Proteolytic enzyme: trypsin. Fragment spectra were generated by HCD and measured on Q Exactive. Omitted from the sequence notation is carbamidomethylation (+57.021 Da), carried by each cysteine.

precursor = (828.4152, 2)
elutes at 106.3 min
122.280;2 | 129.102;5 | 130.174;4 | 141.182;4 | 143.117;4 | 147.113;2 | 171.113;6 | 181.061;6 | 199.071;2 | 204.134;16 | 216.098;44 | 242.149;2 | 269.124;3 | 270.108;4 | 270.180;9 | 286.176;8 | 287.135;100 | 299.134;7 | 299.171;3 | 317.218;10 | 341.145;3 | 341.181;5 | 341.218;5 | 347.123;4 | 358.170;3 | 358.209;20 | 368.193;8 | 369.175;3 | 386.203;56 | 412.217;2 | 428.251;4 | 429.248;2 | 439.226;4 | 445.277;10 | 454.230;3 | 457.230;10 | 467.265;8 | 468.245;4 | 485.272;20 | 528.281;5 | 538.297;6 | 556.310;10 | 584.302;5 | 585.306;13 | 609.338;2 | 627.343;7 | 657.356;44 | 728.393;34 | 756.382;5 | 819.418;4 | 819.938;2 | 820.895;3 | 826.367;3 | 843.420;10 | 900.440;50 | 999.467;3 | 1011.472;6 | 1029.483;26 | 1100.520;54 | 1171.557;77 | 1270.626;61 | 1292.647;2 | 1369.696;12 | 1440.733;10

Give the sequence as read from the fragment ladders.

Precursor record: m/z 828.4152 | charge 2+ | neutral mass 1654.816 Da.

The y ladder begins at 19.018 (water plus a proton) and is read from the C-terminus:
y1 147.113: +128.095 = K
y2 204.134: +57.021 = G
y3 317.218: +113.084 = L/I
y4 445.277: +128.059 = Q
y6 657.356: +212.079 = a gap that could be D + P
y7 728.393: +71.037 = A
y8 843.420: +115.027 = D
y9 900.440: +57.020 = G
y10 1029.483: +129.043 = E
y11 1100.520: +71.037 = A
y12 1171.557: +71.037 = A
y13 1270.626: +99.069 = V
y14 1369.696: +99.070 = V
y15 1440.733: +71.037 = A
Step from the final y ion to the whole peptide (MH+): 215.09 = a gap that could be N + T, or Q + S

b series, read from the N-terminus, starting from a proton (1.007):
b2 216.098: +215.091 = a gap that could be N + T, or Q + S
b3 287.135: +71.037 = A
b4 386.203: +99.068 = V
b5 485.272: +99.069 = V
b6 556.310: +71.038 = A
b7 627.343: +71.033 = A
b8 756.382: +129.039 = E
b 999.467: +243.085 = a gap that could be D + Q, or E + N, or G + W

Result: <215.091>AVVAAEGDA<212.079>QLGK, incomplete where a mass is shown. Leu and Ile weigh the same, so both are written L.

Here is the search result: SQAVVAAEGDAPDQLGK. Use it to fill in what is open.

SQ weighs 215.091, for the gap of 215.091.
PD weighs 212.080, for the gap of 212.079.
Whole peptide: calculated 1654.816 Da, measured 1654.816.

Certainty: 0.99
Fragment matches: 129.102 -> y1-H2O, 143.117 -> internal AV-CO, 147.113 -> y1, 171.113 -> internal AV, 199.071 -> b2-NH3, 204.134 -> y2, 216.098 -> b2, 242.149 -> internal QL, 269.124 -> b3-H2O, 270.108 -> b3-NH3, 270.180 -> internal AVV, 287.135 -> b3, 299.171 -> internal QAV, 317.218 -> y3, 341.145 -> internal PDQ, 341.218 -> internal AVVA, 358.209 -> a4, 368.193 -> b4-H2O, 369.175 -> b4-NH3, 386.203 -> b4, 428.251 -> y4-NH3, 445.277 -> y4, 454.230 -> internal PDQL, 467.265 -> b5-H2O, 468.245 -> b5-NH3, 485.272 -> b5, 538.297 -> b6-H2O, 556.310 -> b6, 609.338 -> b7-H2O, 627.343 -> b7, 657.356 -> y6, 728.393 -> y7, 756.382 -> b8, 843.420 -> y8, 900.440 -> y9, 999.467 -> b11, 1011.472 -> y10-H2O, 1029.483 -> y10, 1100.520 -> y11, 1171.557 -> y12, 1270.626 -> y13, 1369.696 -> y14, 1440.733 -> y15